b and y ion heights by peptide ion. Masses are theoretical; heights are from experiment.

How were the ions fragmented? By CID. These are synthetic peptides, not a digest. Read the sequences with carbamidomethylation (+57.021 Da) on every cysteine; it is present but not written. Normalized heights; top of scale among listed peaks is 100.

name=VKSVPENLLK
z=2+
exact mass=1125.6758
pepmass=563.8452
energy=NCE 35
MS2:
228.171 18 (b2),
260.197 2 (y2),
315.203 7 (b3),
414.271 12 (b4),
434.250 2 (b8++),
487.324 4 (y4),
490.792 2 (b9++),
514.311 28 (y9++),
616.366 2 (y5),
640.366 1 (b6),
713.419 72 (y6),
812.488 16 (y7),
867.493 2 (b8),
899.520 100 (y8),
980.578 5 (b9)

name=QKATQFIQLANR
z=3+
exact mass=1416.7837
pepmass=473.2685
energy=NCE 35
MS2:
175.119 10 (y1),
237.145 2 (y4++),
289.162 10 (y2),
301.174 18 (y5++),
328.198 4 (b3),
352.690 10 (b6++),
357.716 14 (y6++),
360.199 50 (y3),
409.232 70 (b7++),
429.246 18 (b4),
431.251 12 (y7++),
529.803 32 (b9++),
545.804 8 (y9++),
557.304 10 (b5),
565.322 16 (b10++),
581.322 4 (y10++),
601.342 100 (y5),
622.343 8 (b11++),
645.370 6 (y11++),
704.373 12 (b6),
714.426 8 (y6),
817.457 8 (b7),
861.494 2 (y7)

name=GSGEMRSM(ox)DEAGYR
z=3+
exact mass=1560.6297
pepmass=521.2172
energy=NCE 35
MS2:
175.119 1 (y1),
331.125 4 (b4),
338.182 2 (y2),
355.659 2 (y6++),
395.204 14 (y3),
426.671 3 (b8++),
429.177 3 (y7++),
462.165 2 (b5),
466.241 23 (y4),
472.693 14 (y8++),
484.184 7 (b9++),
548.705 5 (b10++),
550.743 19 (y9++),
584.224 8 (b11++),
595.283 6 (y5),
616.263 56 (y10++),
618.266 4 (b6),
680.785 9 (y11++),
705.298 1 (b7),
709.295 100 (y12++),
710.310 22 (y6)

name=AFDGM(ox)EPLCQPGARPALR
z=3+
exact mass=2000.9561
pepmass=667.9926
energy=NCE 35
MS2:
219.113 3 (b2),
334.140 4 (b3),
370.730 4 (y7++),
391.161 4 (b4),
419.256 16 (y8++),
456.293 8 (y4),
483.286 14 (y9++),
538.197 12 (b5),
563.301 19 (y10++),
612.394 2 (y5),
619.843 7 (y11++),
668.369 2 (y12++),
683.431 4 (y6),
732.891 68 (y13++),
740.453 4 (y7),
773.842 2 (b14++),
806.408 24 (y14++),
822.369 2 (b15++),
834.919 48 (y15++),
837.505 4 (y8),
857.887 1 (b16++),
877.376 4 (b8),
892.433 100 (y16++),
914.429 2 (b17++),
1037.407 2 (b9),
1165.465 2 (b10)

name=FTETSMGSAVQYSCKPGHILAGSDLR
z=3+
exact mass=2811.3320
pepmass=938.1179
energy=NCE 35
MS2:
288.203 13 (y2),
479.214 2 (b4),
547.283 5 (y5),
568.315 4 (y11++),
618.321 4 (y6),
632.362 3 (y12++),
697.286 2 (b6),
712.377 3 (y13++),
731.405 10 (y7),
755.893 14 (y14++),
837.425 17 (y15++),
841.340 1 (b8),
844.489 6 (y8),
901.454 23 (y16++),
912.377 2 (b9),
950.989 19 (y17++),
981.548 2 (y9),
984.933 3 (b18++),
986.507 21 (y18++),
1011.445 3 (b10),
1030.023 21 (y19++),
1041.475 6 (b19++),
1058.534 96 (y20++),
1098.017 4 (b20++),
1124.054 47 (y21++),
1133.535 4 (b21++),
1135.622 12 (y11),
1139.504 6 (b11),
1167.570 47 (y22++),
1218.094 39 (y23++),
1263.717 100 (y12),
1282.615 30 (y24++),
1302.567 2 (b12),
1319.617 1 (b25++),
1333.139 1 (y25++),
1677.725 1 (b15)

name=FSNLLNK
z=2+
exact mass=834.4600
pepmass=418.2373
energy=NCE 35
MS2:
147.113 5 (y1),
235.108 35 (b2),
244.166 5 (y4++),
261.156 22 (y2),
344.703 1 (y6++),
349.151 10 (b3),
374.240 33 (y3),
462.235 15 (b4),
487.324 18 (y4),
575.319 12 (b5),
601.367 100 (y5),
688.399 46 (y6),
689.362 17 (b6)

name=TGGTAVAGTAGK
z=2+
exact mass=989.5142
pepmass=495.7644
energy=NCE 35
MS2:
159.076 6 (b2),
204.134 5 (y2),
216.098 3 (b3),
275.171 7 (y3),
317.146 16 (b4),
376.219 8 (y4),
388.183 20 (b5),
416.730 17 (y10++),
433.241 44 (y5),
445.241 6 (y11++),
487.251 100 (b6),
504.278 69 (y6),
558.288 14 (b7),
603.346 71 (y7),
615.310 5 (b8),
674.383 53 (y8),
716.357 3 (b9),
775.431 8 (y9),
787.394 3 (b10),
832.452 24 (y10),
844.416 3 (b11),
889.474 1 (y11)

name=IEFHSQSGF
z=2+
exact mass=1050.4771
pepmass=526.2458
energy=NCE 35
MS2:
166.086 26 (y1),
223.108 32 (y2),
243.134 49 (b2),
264.134 2 (b4++),
310.140 84 (y3),
331.648 2 (y6++),
371.680 26 (b6++),
390.202 4 (b3),
405.182 11 (y7++),
415.196 19 (b7++),
438.198 11 (y4),
443.706 54 (b8++),
469.704 16 (y8++),
614.293 12 (b5),
662.289 9 (y6),
742.352 58 (b6),
809.358 100 (y7),
829.384 49 (b7),
886.405 60 (b8),
938.400 16 (y8)

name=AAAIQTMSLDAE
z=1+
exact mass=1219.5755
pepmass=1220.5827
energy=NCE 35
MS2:
455.261 3 (b5),
534.241 2 (y5),
556.309 3 (b6),
665.281 7 (y6),
687.349 16 (b7),
766.329 12 (y7),
774.381 8 (b8),
887.466 34 (b9),
894.387 10 (y8),
1002.492 69 (b10),
1007.471 5 (y9),
1073.530 100 (b11),
1078.509 1 (y10),
1149.546 2 (y11)